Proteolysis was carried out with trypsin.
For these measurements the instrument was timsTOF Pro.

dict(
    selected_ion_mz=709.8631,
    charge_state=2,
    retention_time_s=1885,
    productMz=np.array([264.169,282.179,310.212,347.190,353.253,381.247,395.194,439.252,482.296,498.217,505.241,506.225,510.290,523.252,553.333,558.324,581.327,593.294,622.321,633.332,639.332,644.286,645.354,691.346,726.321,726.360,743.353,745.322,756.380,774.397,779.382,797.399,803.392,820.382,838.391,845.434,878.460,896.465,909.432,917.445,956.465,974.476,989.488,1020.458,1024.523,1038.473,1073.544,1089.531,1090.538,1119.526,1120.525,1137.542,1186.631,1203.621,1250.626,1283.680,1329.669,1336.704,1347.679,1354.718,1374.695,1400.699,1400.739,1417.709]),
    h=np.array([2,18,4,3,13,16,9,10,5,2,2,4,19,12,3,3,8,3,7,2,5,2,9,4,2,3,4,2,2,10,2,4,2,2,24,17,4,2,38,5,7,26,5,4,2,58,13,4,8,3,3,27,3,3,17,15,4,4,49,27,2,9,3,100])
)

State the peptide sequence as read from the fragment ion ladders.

The 2+ precursor ion, m/z 709.8631, has neutral mass 1417.712 Da.

y-ion ladder, read starting at the C-terminus, from H2O plus a proton (19.018):
y 395.194: +376.176 = residues left unassigned
y 523.252: +128.058 = Q
y 622.321: +99.069 = V
y 838.391: +216.070 = tentatively D + T, or E + S, order unknown
y 909.432: +71.041 = A
y 1038.473: +129.041 = E
y 1137.542: +99.069 = V
y 1250.626: +113.084 = L/I
y 1347.679: +97.053 = P
How far from the last y ion to MH+? 71.04 = A

b series (read from the N-terminus; start 1.007, a proton):
b 282.179: +281.172 = residues left unassigned
b 381.247: +99.068 = V
b 510.290: +129.043 = E
b 581.327: +71.037 = A
b 797.399: +216.072 = tentatively D + T, or E + S, order unknown
b 896.465: +99.066 = V
b 1024.523: +128.058 = Q
MH+ - H2O - last b ion: 376.19 = residues left unassigned

Combined: APLVEA[gap 216.072]VQ[gap 376.176]. These steps give only the mass of each gap. Leu and Ile weigh the same, so both are written L.

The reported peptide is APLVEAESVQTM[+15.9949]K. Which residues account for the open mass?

ES accounts for the 216.072 gap (calc. 216.075).
TM[+15.9949]K accounts for the 376.176 gap (calc. 376.178).
Total: 1417.712 Da calculated, 1417.712 Da from the precursor.

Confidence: high, 99%
Peak annotations:
mz,ion
264.169,b3-18
282.179,b3
310.212,int. PLV
353.253,a4
381.247,b4
395.194,y3
439.252,int. PLVE
482.296,a5
505.241,y4-18
506.225,y4-17
510.290,b5
523.252,y4
553.333,a6
558.324,y5-64
581.327,b6
622.321,y5
639.332,int. PLVEAE
645.354,y6-64
691.346,y6-18
774.397,y7-64
797.399,b8
820.382,y7-18
838.391,y7
845.434,y8-64
878.460,b9-18
896.465,b9
909.432,y8
974.476,y9-64
1020.458,y9-18
1024.523,b10
1038.473,y9
1073.544,y10-64
1119.526,y10-18
1120.525,y10-18 M+1
1137.542,y10
1186.631,y11-64
1250.626,y11
1283.680,y12-64
1329.669,y12-18
1347.679,y12